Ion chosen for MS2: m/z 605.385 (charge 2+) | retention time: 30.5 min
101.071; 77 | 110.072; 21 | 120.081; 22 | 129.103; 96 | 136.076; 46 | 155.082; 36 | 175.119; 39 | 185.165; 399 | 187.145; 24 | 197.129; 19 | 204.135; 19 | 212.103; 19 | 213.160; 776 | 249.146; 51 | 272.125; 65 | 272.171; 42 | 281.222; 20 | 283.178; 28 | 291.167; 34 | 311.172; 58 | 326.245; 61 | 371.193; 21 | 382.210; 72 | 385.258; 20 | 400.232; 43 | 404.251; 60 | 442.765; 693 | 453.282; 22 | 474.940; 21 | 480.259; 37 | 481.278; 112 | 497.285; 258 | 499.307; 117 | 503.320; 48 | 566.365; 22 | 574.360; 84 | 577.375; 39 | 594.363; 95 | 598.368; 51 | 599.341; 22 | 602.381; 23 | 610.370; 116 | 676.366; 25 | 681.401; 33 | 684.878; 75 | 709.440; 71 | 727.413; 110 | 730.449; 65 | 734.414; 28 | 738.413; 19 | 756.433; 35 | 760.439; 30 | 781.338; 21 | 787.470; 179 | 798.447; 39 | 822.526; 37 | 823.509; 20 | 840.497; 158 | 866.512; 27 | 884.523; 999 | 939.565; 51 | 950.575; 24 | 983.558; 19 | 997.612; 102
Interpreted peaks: 129.103: y1-H2O+ | 155.082: int PG | 185.165: a2+ | 204.135: y2+ | 212.103: int PGG | 213.160: b2+ | 291.167: y3+ | 311.172: int PGGV | 326.245: b3+ | 382.210: int PGGVA | 404.251: y4+ | 442.765: y10++ | 481.278: int PGGVAV | 499.307: y11++ | 503.320: y5+ | 574.360: y6+ | 730.449: y8+ | 787.470: y9+ | 866.512: y10-H2O+ | 884.523: y10+ | 997.612: y11+
Putative peptide: VIIPGGVAVLSGK
Confidence: confident
Formula: C56H100N14O15
Theoretical neutral mass: 1208.7493 Da
Explained intensity: 67%
Neutral mass: 1208.755 Da

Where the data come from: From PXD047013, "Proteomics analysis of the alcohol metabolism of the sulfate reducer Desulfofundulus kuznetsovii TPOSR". Taxonomy: Desulfofundulus sp. TPOSR. Sample conditions: strain: TPOSR (DSM 110707); genome: GCF_011393055.1; material: cells; treatment: lactate (20 mM) as electron donor; time: mid-exponential phase. Protease: trypsin. Instrument: Orbitrap Exploris 480, HCD.